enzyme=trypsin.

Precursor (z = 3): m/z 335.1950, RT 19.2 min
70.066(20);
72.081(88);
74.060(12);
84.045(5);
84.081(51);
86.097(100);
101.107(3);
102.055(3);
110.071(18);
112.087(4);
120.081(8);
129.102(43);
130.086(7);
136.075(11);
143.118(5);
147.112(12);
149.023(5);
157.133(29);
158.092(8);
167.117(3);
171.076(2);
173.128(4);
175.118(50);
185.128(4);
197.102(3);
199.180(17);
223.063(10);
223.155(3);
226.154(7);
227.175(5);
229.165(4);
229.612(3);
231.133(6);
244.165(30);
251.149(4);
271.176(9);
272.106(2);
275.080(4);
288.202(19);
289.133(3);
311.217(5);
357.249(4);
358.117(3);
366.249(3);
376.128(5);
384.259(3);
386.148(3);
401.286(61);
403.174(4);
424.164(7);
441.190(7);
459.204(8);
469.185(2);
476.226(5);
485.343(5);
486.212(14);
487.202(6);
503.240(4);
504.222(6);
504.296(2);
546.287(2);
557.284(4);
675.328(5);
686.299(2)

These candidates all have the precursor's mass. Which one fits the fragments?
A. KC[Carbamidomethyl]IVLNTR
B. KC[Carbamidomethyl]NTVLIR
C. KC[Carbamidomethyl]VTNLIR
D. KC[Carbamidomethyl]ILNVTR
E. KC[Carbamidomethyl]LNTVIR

B; KC[Carbamidomethyl]NTVLIR. Count of matched b and y ions: 3 for A, 6 for B, 4 for C, 2 for D and 3 for E.

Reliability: very high, 99%
Annotation:
175.118: y1
288.202: y2
401.286: y3
289.133: b2
403.174: b3
504.222: b4
158.092: y1-NH3
271.176: y2-NH3
384.259: y3-NH3
272.106: b2-NH3
386.148: b3-NH3
486.212: b4-H2O
101.107: a1
476.226: a4
199.180: LI-CO internal
227.175: LI internal
275.080: C[Carbamidomethyl]N internal
358.117: C[Carbamidomethyl]NT-H2O internal
376.128: C[Carbamidomethyl]NT internal
72.081: immonium V
74.060: immonium T
84.081: immonium K-NH3
86.097: immonium L/I
112.087: immonium R-NH3